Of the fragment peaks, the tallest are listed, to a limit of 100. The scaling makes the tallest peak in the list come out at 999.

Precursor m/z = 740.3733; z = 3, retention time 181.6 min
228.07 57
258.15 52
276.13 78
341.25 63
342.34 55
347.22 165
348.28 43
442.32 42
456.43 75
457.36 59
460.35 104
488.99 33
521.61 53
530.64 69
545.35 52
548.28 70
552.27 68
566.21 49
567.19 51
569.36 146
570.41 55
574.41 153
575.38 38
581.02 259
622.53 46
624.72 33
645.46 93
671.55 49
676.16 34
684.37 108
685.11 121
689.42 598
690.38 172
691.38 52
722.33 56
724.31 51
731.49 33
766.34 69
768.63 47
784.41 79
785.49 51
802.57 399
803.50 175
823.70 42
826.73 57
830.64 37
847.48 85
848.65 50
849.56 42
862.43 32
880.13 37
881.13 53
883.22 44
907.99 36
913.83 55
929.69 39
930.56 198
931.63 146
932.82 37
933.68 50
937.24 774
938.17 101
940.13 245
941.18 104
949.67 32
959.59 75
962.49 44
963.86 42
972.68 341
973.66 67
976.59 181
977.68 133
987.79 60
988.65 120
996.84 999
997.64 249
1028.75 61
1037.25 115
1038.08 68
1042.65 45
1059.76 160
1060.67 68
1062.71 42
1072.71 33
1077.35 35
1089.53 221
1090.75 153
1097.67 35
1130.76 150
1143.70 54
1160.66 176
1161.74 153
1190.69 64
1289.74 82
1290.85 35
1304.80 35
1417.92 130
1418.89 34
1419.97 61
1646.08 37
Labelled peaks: 228.07 -> b2, 258.15 -> y2-18, 276.13 -> y2, 341.25 -> b3, 347.22 -> y3, 442.32 -> y4-18, 456.43 -> b4, 460.35 -> y4, 530.64 -> y9^2+, 545.35 -> b9^2+, 569.36 -> b5, 570.41 -> b5 M+1, 574.41 -> y5, 575.38 -> y5 M+1, 581.02 -> b10^2+, 622.53 -> y11^2+, 645.46 -> b11^2+, 684.37 -> b6, 689.42 -> y6, 690.38 -> y6 M+1, 768.63 -> y13^2+, 784.41 -> y7-18, 802.57 -> y7, 803.50 -> y7 M+1, 823.70 -> b14^2+, 847.48 -> b7, 848.65 -> b7 M+1, 930.56 -> y8, 931.63 -> y8 M+1, 937.24 -> b16^2+, 940.13 -> y16^2+, 959.59 -> b8-17, 972.68 -> b17^2+, 976.59 -> b8, 977.68 -> b8 M+1, 996.84 -> y17^2+, 1037.25 -> b18^2+, 1059.76 -> y9, 1060.67 -> y9 M+1, 1089.53 -> b9, 1130.76 -> y10, 1160.66 -> b10, 1161.74 -> b10 M+1, 1289.74 -> b11, 1290.85 -> b11 M+1, 1417.92 -> b12, 1418.89 -> b12 M+1
Rank 1: NLLDLDYELAEQLDNIAEK (confidence 99%)
Elemental formula: C97H155N23O36
Precursor error: -1.1 ppm
Cleavages seen: 17 of 18
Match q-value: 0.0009
Precursor neutral mass: 2218.098 Da

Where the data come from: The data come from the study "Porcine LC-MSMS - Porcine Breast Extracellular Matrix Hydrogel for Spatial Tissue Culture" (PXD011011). The sample was sourced from Sus scrofa domesticus. Experimental condition: material: decellularized breast fatty tissue extracellular matrix. Protease for the digest: trypsin. Acquired on LTQ Orbitrap Elite. MS2 resolution: low (0.5 m/z tolerance).